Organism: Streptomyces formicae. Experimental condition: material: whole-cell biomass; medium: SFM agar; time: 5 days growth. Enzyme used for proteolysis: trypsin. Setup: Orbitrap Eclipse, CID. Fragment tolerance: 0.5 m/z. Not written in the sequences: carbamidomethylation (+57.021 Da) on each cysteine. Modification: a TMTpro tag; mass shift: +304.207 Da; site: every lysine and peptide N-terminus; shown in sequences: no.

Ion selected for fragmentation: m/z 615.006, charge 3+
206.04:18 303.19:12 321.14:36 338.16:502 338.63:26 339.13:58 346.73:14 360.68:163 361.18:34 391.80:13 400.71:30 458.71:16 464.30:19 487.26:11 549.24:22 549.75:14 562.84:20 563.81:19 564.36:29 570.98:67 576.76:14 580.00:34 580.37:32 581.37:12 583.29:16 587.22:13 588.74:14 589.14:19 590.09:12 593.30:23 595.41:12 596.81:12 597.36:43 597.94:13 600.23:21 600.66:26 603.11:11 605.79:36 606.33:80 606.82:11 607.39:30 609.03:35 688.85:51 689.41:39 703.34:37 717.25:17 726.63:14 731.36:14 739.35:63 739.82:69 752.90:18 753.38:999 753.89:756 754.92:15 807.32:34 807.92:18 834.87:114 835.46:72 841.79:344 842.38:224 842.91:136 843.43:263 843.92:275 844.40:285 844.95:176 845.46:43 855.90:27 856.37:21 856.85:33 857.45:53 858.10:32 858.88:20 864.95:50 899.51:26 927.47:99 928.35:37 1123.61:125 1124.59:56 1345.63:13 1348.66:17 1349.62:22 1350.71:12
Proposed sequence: SATRPVPLSYEYR, 99%
Modifications: only the fixed ones
Explained intensity: 36%
Bonds covered: 6 of 12
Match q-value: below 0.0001
Protein: Putative ATP-dependent helicase (KY5_0529, A0A291Q215)
Position in protein: 200-212
Species: Streptomyces formicae
Residues whose order the peaks leave open: S1-T3, P5-V6, P7-Y10
Fragment ions:
321.14 → y2-NH3
338.16 → y2
360.68 → b4(2+)
564.36 → b3
688.85 → b10(2+)
703.34 → b4-NH3
753.38 → b11(2+)
834.87 → b12(2+)
899.51 → b6-NH3
927.47 → y7
928.35 → y7 13C
1123.61 → y9
1124.59 → y9 13C